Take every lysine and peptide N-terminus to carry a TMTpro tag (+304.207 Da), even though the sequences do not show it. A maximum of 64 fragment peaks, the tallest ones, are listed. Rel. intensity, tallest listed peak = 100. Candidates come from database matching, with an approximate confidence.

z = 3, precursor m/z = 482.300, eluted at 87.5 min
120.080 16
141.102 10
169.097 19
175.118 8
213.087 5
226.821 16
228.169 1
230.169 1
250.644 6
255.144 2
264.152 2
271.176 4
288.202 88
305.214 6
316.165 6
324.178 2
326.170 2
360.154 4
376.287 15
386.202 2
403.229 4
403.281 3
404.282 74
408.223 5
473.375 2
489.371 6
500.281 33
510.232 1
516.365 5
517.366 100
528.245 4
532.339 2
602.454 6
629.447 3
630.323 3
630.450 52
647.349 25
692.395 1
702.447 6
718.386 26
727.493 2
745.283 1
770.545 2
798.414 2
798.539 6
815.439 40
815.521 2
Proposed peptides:
- VLLPAFPDIR [high, 99%]
Share of listed intensity explained: 92%
Observed mass: 1443.878 Da
Assigned peaks:
120.080 16 imm. F
141.102 10 int PA-CO
169.097 19 int PA
175.118 8 y1
213.087 5 int PD
226.821 16 none
228.169 1 none
230.169 1 none
250.644 6 y4^2
255.144 2 none
264.152 2 none
271.176 4 y2-NH3
288.202 88 y2
305.214 6 intact tag
316.165 6 int PAF
324.178 2 y5^2
326.170 2 int PDI
360.154 4 int FPD
376.287 15 a1
386.202 2 y3-NH3
403.229 4 y3
403.281 3 none
404.282 74 b1
408.223 5 y7^2
473.375 2 none
489.371 6 a2
500.281 33 y4
510.232 1 none
516.365 5 none
517.366 100 b2
528.245 4 int PAFPD
532.339 2 none
602.454 6 a3
629.447 3 none
630.323 3 y5-NH3
630.450 52 b3
647.349 25 y5
692.395 1 none
702.447 6 none
718.386 26 y6
727.493 2 none
745.283 1 none
770.545 2 a5
798.414 2 y7-NH3
798.539 6 b5
815.439 40 y7
815.521 2 none

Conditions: Digestion enzyme: trypsin. For these measurements the instrument was Orbitrap Fusion Lumos.